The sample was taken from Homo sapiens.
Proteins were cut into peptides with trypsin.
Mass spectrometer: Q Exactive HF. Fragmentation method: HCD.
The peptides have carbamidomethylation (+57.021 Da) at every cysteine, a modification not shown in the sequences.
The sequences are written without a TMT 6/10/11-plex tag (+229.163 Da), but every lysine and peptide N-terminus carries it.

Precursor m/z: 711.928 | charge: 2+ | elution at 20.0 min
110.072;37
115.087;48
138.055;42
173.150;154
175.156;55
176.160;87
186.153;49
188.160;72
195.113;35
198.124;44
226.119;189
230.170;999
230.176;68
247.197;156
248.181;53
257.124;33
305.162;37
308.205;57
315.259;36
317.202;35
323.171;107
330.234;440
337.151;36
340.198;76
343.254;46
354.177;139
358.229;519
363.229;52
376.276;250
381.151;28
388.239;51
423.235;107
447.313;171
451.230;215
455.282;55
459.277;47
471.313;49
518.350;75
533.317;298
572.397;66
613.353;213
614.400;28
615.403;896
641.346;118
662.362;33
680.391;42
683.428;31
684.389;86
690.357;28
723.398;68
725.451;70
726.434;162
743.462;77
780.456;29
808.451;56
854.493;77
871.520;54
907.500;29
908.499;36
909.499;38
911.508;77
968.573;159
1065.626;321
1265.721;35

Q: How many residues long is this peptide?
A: The peptide is 9 residues long.

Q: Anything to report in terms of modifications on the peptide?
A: None.

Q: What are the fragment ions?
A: 376.276 y1, 447.313 y2, 518.350 y3, 615.403 y4, 308.205 y4^2+, 743.462 y5, 871.520 y6, 968.573 y7, 1065.626 y8, 533.317 y8^2+, 358.229 b1, 455.282 b2, 680.391 b4, 808.451 b5, 726.434 y5-NH3, 854.493 y6-NH3, 330.234 a1, 780.456 a5, 195.113 PP internal, 198.124 PQ-CO internal, 226.119 PQ internal, 257.124 QQ internal, 323.171 PPQ internal, 354.177 PQQ internal, 451.230 PPQQ internal, 230.170 cleaved tag

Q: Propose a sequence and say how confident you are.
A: QPPQQPAAK - 99%

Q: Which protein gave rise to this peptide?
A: Coiled-coil domain-containing protein 86 (CCDC86, Q9H6F5), residues 351 to 359.

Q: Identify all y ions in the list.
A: y1, y2, y3, y4, y5, y6, y7 and y8.

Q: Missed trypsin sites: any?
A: No missed sites.